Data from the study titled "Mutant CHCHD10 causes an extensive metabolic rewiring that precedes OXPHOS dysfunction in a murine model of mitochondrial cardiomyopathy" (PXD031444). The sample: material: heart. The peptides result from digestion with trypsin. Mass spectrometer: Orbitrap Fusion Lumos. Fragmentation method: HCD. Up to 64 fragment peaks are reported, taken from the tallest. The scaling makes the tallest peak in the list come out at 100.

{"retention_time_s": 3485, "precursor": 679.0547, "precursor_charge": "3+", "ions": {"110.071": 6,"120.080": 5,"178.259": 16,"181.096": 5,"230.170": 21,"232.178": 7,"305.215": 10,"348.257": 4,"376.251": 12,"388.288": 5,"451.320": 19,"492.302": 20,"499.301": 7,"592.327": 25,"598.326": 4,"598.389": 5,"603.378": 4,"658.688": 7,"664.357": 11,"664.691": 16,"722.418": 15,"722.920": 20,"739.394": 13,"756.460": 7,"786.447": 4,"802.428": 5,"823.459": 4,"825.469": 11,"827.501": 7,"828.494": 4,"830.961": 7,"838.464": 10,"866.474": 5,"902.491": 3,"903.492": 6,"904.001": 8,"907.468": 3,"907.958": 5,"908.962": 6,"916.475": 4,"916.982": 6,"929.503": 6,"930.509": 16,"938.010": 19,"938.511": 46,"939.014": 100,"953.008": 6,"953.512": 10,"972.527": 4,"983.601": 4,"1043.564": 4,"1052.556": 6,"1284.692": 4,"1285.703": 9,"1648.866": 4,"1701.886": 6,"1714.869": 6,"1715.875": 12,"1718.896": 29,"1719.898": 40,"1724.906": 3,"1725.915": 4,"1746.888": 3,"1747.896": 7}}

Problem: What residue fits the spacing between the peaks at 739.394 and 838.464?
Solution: The residue matching the gap of 99.070 is valine (V), residue mass 99.068.

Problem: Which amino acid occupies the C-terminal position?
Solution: Lysine, i.e. K.

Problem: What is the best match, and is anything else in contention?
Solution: (tmtpro)-ATDFVVDRAGTFK(tmtpro)
Estimated confidence: 0.99

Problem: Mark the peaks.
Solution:
| m/z | ion |
|---|---|
| 120.08 | imm F |
| 305.22 | tag ion |
| 348.26 | a1 |
| 376.25 | b1 |
| 451.32 | y1 |
| 492.30 | y6^2 |
| 592.33 | b3 |
| 598.39 | y2 |
| 722.42 | y10^2 |
| 722.92 | y10^2+i |
| 739.39 | b4 |
| 756.46 | y4 |
| 827.50 | y5 |
| 838.46 | b5 |
| 983.60 | y6 |
| 1052.56 | b7 |

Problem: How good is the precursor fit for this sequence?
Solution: Calculated m/z 679.0538 implies an error of +1.3 ppm.

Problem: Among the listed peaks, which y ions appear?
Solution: y1, y2, y4, y5, y6 and y10.

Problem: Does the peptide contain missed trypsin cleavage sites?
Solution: Cleavage did not occur after R8; the total is 1.

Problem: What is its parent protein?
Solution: Isocitrate dehydrogenase [NADP], mitochondrial (Idh2, P54071), residues 181 to 193.